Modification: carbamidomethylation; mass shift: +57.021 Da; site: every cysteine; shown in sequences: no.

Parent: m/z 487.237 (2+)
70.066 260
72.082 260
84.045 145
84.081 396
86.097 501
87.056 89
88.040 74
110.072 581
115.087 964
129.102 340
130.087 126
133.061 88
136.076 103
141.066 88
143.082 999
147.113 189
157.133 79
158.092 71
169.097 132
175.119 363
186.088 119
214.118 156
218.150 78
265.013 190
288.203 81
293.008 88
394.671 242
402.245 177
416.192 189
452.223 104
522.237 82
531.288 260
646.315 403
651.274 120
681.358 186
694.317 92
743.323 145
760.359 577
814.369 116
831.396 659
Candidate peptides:
1. AAANDENLR | secure, 99%
Modifications: none
Share of listed intensity explained: 58%
Cleavages seen: 7 of 8
Measured neutral mass: 972.459 Da
Peptide ends: one end was not made by the enzyme
Residues the ladder does not order: none
What each peak is: E-H2O immonium 84.045, L/I immonium 86.097, N immonium 87.056, D immonium 88.040, a2 115.087, b2 143.082, y1-NH3 158.092, y1 175.119, internal-AN 186.088, b3 214.118, y2 288.203, y3 402.245, y4 531.288, y5 646.315, y6 760.359, y7-NH3 814.369, y7 831.396

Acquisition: The sample comes from Methylocystis hydrogenophila. Conditions of this sample: strain: SC2; material: cells. The protein sample was treated with trypsin for digestion. Data were collected on Q Exactive.